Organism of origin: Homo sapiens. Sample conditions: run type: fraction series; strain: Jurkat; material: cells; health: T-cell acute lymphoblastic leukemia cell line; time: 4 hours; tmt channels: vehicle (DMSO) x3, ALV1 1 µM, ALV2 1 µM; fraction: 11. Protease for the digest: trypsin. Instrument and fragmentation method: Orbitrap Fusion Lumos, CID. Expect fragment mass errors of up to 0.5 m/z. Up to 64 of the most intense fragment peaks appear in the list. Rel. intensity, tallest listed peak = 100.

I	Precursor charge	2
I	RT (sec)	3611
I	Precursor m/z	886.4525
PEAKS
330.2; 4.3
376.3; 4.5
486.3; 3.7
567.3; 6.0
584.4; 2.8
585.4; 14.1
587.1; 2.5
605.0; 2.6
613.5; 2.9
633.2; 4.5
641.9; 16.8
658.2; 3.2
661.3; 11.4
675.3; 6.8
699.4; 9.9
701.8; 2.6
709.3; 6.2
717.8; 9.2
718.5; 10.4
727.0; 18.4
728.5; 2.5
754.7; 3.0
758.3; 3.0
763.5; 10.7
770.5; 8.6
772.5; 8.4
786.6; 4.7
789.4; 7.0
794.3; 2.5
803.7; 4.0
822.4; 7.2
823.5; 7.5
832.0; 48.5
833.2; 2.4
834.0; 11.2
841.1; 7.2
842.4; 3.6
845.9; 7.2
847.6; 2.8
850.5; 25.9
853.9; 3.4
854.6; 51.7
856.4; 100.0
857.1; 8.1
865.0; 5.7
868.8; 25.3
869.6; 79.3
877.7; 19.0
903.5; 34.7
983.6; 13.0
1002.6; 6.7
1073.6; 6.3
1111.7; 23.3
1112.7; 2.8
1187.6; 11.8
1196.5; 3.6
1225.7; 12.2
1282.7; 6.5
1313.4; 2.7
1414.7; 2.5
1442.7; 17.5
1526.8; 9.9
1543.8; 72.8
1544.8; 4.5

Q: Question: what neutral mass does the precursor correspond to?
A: With 1.00728 as the proton mass, (m/z − 1.00728) × 2 = 1770.890 Da.

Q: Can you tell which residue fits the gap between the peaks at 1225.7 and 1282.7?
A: The separation is 57.0, consistent with glycine (G) at residue mass 57.0.

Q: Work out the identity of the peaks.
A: 661.3 [y6], 789.4 [y7 +Q], 903.5 [y8 +N], 1002.6 [y9 +V], 1073.6 [y10 +A], 1187.6 [y11 +N], 486.3 [b3 +(tmt)-GAQ], 585.4 [b4 +V], 699.4 [b5 +N], 770.5 [b6 +A], 869.6 [b7 +V], 983.6 [b8 +N], 1111.7 [b9 +Q], 1225.7 [b10 +N], 1282.7 [b11 +G], 1442.7 [b12 +C(cam)], 1543.8 [b13 +T], 772.5 [y7-NH3], 567.3 [b4-H2O], 1526.8 [b13-NH3], 877.7 [precursor-H2O++], 1112.7 [b9 iso1], 1544.8 [b13 iso1]

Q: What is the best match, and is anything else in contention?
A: (tmt)-GAQVNAVNQNGC(cam)TPL
Posterior probability: 0.99

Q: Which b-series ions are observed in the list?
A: b3, b4, b5, b6, b7, b8, b9, b10, b11, b12 and b13.